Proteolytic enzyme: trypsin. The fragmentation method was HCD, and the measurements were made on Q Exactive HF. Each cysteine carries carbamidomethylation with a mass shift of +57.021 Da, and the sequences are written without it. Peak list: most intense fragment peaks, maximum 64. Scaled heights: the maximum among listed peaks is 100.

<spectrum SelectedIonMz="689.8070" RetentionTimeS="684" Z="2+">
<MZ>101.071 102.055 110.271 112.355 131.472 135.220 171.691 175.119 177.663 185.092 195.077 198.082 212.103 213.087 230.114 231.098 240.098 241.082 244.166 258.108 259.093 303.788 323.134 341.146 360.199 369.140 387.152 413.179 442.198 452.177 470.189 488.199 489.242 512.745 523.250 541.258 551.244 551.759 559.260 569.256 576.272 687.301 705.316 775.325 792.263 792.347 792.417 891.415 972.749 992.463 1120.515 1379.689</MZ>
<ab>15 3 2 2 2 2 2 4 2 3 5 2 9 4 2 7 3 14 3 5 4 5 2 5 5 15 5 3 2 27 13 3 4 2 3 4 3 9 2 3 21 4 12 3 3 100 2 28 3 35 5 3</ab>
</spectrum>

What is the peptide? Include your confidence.
EEQTVSESENAR - 0.99

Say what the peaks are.
101.071 -> Imm-Q | 102.055 -> a1 | 175.119 -> y1 | 212.103 -> internal QT-H2O | 230.114 -> internal QT | 231.098 -> a2 | 240.098 -> internal EQ-H2O | 241.082 -> b2-H2O | 258.108 -> internal EQ | 259.093 -> b2 | 360.199 -> y3 | 369.140 -> b3-H2O | 387.152 -> b3 | 470.189 -> b4-H2O | 488.199 -> b4 | 489.242 -> y4 | 551.759 -> y10-H2O(2+) | 569.256 -> b5-H2O | 576.272 -> y5 | 687.301 -> y6-H2O | 705.316 -> y6 | 775.325 -> y7-NH3 | 792.347 -> y7 | 891.415 -> y8 | 992.463 -> y9 | 1120.515 -> y10

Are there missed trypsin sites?
No missed sites.

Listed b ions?
b2, b3 and b4.

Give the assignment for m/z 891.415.
At m/z 891.415: y8, corresponding to the last 8 residues (VSESENAR), charge 1+.